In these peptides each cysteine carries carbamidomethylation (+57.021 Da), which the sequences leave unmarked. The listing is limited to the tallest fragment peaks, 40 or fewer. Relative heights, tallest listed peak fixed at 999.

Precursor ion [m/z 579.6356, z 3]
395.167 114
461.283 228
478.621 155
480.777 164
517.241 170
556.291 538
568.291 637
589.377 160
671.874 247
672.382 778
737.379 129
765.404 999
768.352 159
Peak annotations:
b4	395.17
y4	461.28
y8++	480.78
y5	589.38
y12++	671.87
Top hit: AHGEPLGDEEIKGTKR - 90%
Modifications: none
Calculated monoisotopic mass: 1735.8853 Da
Intensity explained: 20%
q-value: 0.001
Protein: Transketolase (tkt, Q1CVV7)
Precursor neutral mass: 1735.885 Da

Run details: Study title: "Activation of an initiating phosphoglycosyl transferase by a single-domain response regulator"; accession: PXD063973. Sample organism: Myxococcus xanthus DK 1622. Conditions of this sample: strain: DK1622 background; material: cells. For digestion, trypsin was used. Run on Orbitrap Exploris 480, fragmented with HCD.